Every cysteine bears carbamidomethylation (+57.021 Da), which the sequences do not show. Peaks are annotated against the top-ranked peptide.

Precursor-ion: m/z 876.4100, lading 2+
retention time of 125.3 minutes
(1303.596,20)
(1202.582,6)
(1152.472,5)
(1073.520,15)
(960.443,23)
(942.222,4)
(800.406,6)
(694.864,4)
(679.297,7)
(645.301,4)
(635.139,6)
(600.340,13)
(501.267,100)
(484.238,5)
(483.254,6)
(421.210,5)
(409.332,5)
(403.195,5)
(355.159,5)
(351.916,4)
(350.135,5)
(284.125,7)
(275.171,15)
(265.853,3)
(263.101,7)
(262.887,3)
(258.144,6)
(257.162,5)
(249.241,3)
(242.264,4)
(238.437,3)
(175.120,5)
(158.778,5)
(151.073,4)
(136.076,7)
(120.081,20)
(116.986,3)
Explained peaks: y4 = 501.267, y8 = 960.443, imm F = 120.081, y11 = 1303.596, y9 = 1073.520, y2 = 275.171, y5 = 600.340, b6 = 679.297, b2 = 263.101, y10 = 1202.582, y4-H2O = 483.254, y7 = 800.406, y2-NH3 = 258.144, internal PEQ = 355.159, y4-NH3 = 484.238, b3 = 350.135, b10 = 1152.472, y2-H2O = 257.162
Assignment: FN(deam)SVTELCAEVPEQK (0.99)
Modified residues: deamidation on N2 | Theoretical neutral mass: 1750.8084 Da | Error: -1.7 ppm | Matched intensity: 76% | Cleavages seen: 10 of 14 | Organism: Homo sapiens | Precursor neutral mass: 1750.805 Da | Order not shown by the fragments: F1-N2, A9-E10, P12-E13, Q14-K15

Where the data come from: The origin of the sample is Homo sapiens. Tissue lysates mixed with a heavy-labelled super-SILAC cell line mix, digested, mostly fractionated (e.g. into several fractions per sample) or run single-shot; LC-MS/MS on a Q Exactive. Proteolysis: trypsin. Frag. method: HCD.